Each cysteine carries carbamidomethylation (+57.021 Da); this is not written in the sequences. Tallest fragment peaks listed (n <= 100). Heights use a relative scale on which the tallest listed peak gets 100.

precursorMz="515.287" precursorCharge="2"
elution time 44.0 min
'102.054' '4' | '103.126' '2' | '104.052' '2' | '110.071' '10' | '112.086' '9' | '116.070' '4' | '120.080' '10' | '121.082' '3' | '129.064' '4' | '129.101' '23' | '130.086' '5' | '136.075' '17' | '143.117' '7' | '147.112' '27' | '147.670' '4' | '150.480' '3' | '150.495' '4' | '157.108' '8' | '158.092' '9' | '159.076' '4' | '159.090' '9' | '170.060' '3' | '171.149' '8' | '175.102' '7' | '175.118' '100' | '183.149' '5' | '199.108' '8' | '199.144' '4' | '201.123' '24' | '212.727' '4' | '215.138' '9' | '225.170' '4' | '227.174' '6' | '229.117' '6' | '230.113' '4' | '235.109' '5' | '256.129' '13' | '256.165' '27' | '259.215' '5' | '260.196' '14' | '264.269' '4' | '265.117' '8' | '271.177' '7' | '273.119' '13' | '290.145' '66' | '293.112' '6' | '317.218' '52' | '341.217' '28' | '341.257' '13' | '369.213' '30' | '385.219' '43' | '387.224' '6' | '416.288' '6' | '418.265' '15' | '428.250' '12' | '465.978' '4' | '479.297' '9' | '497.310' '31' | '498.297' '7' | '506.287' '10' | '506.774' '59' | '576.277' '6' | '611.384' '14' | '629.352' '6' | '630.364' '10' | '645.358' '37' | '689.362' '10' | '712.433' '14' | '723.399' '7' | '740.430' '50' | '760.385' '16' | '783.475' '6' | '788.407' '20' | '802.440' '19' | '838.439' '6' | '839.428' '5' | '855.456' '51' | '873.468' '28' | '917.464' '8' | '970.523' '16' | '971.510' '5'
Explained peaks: 102.05: imm(E), 112.09: imm(R-NH3), 157.11: y1-H2O, 158.09: y1-NH3, 175.12: y1, 201.12: int LD-CO, 227.17: int LL, 229.12: int LD, 273.12: y2-NH3, 290.15: y2, 385.22: b3, 498.30: b4, 506.29: precursor-H2O++, 506.77: precursor-NH3++, 611.38: b5, 645.36: y5, 712.43: a6, 723.40: b6-NH3, 740.43: b6, 760.39: y6, 838.44: b7-NH3, 855.46: b7, 873.47: y7
Rank 1: RLDLLEDR - 99%
PTMs: none
Calculated mass: 1028.5615 Da
Explained intensity: 49%
Bonds covered: 7 of 7
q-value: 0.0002
Protein match: Neutral alpha-glucosidase AB (GANAB, Q14697)
Taxon: Homo sapiens
Cleavage: one end was not made by the enzyme

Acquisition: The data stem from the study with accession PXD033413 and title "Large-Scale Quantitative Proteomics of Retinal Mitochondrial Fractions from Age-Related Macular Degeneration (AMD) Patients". The material is from Homo sapiens. Sample conditions: material: retinal pigment epithelium, organelle-enriched fraction; clinical group: no AMD (Minnesota Grading System stage 1). Digest: trypsin. Acquired on Orbitrap Fusion Lumos.